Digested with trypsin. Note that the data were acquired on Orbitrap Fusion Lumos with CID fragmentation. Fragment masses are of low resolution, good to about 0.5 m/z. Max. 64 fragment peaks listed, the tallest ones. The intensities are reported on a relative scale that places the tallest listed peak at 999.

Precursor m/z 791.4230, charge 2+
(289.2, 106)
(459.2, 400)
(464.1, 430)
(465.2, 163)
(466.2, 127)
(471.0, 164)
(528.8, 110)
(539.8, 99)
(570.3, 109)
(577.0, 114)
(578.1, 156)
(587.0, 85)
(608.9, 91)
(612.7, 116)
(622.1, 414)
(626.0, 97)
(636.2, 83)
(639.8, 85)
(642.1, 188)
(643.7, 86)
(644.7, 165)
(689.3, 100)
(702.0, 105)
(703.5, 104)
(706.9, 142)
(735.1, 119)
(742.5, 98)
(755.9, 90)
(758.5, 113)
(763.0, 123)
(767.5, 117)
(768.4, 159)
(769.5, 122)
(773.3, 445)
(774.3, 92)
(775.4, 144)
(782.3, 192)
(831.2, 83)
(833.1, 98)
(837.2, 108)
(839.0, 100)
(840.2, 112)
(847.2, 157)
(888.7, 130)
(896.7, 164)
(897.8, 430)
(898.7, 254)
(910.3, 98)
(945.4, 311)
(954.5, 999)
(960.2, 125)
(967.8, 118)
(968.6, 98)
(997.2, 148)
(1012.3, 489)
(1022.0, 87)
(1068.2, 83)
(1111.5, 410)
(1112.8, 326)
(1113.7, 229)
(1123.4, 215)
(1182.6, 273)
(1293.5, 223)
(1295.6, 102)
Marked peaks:
ion	m/z
y3 +GGR	289.2
y5 +GL	459.2
y6 +Y	622.1
y7 +I	735.1
y9 +NY	1012.3
y10 +V	1111.5
y11 +A	1182.6
y12 +L	1295.6
b5	471.0
b6 +V	570.3
b8 +NY	847.2
b9 +I	960.2
b10 +Y	1123.4
b12 +GL	1293.5
p-H2O²⁺	782.3
Suggested sequence: SQALAVNYIYGLGGR (confidence 99%)
Theoretical neutral mass: 1580.8311 Da
Precursor error: +0.2 ppm
Intensity explained: 30%
Bond coverage: 8 of 14
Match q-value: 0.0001
Observed mass: 1580.831 Da